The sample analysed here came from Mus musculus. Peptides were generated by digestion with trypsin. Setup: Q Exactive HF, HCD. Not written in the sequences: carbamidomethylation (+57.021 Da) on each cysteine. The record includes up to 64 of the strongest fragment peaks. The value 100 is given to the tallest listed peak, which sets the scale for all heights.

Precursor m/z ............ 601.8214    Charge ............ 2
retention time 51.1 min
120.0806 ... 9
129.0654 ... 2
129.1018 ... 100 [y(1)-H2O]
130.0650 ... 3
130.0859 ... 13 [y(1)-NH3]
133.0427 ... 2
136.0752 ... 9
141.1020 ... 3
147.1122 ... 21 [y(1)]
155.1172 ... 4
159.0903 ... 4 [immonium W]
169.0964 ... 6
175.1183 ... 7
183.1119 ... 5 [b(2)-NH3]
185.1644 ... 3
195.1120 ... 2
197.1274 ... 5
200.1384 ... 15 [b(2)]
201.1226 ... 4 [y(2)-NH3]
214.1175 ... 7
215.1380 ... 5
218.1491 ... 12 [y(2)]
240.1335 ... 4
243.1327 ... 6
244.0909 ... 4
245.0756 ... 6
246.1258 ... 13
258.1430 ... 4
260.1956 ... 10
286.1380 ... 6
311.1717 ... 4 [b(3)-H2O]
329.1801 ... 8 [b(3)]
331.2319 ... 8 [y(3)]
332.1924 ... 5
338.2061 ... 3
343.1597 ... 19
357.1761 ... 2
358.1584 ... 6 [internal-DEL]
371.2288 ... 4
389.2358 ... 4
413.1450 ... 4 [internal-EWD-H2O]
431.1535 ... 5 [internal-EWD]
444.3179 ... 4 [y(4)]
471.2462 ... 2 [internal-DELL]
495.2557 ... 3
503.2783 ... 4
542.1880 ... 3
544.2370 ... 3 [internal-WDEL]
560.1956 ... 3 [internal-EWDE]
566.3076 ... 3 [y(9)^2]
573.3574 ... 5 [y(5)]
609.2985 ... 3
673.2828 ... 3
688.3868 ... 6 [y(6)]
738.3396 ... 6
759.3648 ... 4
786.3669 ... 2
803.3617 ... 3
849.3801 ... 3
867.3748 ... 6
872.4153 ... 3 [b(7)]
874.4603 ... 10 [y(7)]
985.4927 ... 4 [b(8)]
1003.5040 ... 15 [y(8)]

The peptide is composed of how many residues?
Length: 10 residues.

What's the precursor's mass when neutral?
It is 1201.628 Da, since (m/z − 1.00728) × 2 gives that value.

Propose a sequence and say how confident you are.
AKEWDELLAK
Conf.: very strong

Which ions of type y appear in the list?
y1, y2, y3, y4, y5, y6, y7, y8 and y9.